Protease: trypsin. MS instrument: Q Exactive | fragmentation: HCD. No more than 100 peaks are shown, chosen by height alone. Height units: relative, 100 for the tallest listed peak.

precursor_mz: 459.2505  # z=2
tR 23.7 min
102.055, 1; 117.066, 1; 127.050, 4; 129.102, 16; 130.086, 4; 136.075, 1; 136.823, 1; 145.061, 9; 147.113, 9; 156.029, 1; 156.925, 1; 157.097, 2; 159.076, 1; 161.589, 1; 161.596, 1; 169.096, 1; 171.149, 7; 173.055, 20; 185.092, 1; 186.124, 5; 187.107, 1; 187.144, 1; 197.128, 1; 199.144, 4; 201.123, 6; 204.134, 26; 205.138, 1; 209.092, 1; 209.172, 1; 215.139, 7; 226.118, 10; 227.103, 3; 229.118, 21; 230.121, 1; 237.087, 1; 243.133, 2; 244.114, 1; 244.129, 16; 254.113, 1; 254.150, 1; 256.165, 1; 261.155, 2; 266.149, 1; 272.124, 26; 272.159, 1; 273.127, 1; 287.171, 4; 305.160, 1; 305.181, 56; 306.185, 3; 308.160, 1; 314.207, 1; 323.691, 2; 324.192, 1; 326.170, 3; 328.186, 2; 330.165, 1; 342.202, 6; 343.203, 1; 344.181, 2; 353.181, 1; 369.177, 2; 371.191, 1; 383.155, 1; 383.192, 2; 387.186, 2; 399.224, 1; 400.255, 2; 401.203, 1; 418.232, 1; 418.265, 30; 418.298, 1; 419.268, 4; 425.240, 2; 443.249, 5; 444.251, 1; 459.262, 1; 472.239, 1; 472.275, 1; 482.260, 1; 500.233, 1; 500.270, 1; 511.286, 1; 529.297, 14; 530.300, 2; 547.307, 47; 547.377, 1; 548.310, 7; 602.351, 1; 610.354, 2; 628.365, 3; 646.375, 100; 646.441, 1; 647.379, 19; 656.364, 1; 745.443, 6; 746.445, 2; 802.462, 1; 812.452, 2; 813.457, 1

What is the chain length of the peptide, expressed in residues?
Peptide length = 9 residues.

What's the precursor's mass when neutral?
Take the m/z, subtract 1.00728, multiply what remains by 2, and you get 916.486 Da.

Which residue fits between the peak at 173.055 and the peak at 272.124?
Subtraction gives 99.069, which matches the residue mass of valine (V) (99.068).

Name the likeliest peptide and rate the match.
1. DGVVEITGK	0.99

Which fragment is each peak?
Imm-E = 102.055, y1-H2O = 129.102, y1-NH3 = 130.086, a2 = 145.061, y1 = 147.113, int GV = 157.097, int TG = 159.076, int VV-CO = 171.149, b2 = 173.055, y2-H2O = 186.124, y2-NH3 = 187.107, int IT-CO = 187.144, int IT-H2O = 197.128, int VV = 199.144, y4-NH3^2+ = 201.123, y2 = 204.134, y2 M+1 = 205.138, int IT = 215.139, int VE = 229.118, int VE M+1 = 230.121, int EI = 243.133, a3 = 244.129, b3-H2O = 254.113, int ITG-H2O = 254.150, int GVV = 256.165, b3 = 272.124, int ITG = 272.159, b3 M+1 = 273.127, y3-H2O = 287.171, y3 = 305.181, y3 M+1 = 306.185, y6^2+ = 323.691, int VEI-H2O = 324.192, int EIT-H2O = 326.170, int VVE = 328.186, int VEI = 342.202, int VEI M+1 = 343.203, int EIT = 344.181, b4-H2O = 353.181, b4 = 371.191, y4-H2O = 400.255, int EITG = 401.203, y4 = 418.265, y4 M+1 = 419.268, int VEIT = 443.249, int VEIT M+1 = 444.251, a5 = 472.239, b5 = 500.233, y5-H2O = 529.297, y5-H2O M+1 = 530.300, y5 = 547.307, y5 M+1 = 548.310, y6-H2O = 628.365, y6 = 646.375, y6 M+1 = 647.379, y7 = 745.443, y7 M+1 = 746.445, y8 = 802.462